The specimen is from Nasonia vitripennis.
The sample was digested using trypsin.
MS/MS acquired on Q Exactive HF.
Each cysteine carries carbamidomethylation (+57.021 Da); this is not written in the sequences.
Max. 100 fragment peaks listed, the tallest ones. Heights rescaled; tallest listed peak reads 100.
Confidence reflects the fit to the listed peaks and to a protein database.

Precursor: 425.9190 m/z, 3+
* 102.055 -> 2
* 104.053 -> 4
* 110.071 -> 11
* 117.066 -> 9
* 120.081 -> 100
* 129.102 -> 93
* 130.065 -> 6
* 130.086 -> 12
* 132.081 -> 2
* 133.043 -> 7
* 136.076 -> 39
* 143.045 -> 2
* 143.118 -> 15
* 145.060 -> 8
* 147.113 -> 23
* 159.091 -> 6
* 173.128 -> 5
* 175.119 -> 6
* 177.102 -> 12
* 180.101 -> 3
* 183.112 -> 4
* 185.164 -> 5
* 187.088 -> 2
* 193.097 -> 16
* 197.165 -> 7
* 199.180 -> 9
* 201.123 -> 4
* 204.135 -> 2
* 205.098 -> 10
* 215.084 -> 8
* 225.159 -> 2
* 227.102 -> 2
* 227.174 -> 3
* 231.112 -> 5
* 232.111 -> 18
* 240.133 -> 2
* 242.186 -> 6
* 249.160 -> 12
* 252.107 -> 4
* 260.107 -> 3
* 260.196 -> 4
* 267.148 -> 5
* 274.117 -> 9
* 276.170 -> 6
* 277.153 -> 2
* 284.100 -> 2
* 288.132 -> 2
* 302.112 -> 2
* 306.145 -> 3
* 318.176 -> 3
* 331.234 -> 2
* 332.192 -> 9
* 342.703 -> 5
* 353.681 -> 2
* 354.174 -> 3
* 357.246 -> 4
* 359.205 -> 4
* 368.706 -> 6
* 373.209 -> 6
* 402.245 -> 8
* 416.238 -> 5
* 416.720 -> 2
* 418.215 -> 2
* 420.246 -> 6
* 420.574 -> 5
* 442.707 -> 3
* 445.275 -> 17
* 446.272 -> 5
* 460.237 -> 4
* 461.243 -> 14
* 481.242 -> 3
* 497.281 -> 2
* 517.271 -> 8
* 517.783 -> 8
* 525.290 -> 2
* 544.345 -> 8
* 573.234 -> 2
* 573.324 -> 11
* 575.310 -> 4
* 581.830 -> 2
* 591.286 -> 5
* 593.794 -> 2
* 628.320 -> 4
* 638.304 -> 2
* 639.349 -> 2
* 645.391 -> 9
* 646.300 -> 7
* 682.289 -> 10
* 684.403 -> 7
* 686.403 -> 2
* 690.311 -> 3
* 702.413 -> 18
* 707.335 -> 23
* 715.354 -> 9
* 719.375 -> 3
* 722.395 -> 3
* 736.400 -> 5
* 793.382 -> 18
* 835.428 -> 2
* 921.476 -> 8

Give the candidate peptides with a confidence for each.
1. KILKFEDLNR [almost certain]

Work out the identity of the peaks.
- y1, 175.119
- y3, 402.245
- y4, 517.271
- y6, 793.382
- y7, 921.476
- y7²⁺, 461.243
- y8²⁺, 517.783
- b2, 242.186
- b2-NH3, 225.159
- p-NH3³⁺, 420.246
- E immonium, 102.055
- F immonium, 120.081
Further peaks fit a co-eluting peptide: FGTVLGQK [z=2] - y1 147.113, b2 205.098, b3 306.145, y3 332.192, y4 445.275, y5 544.345, y6 645.391, y7 702.413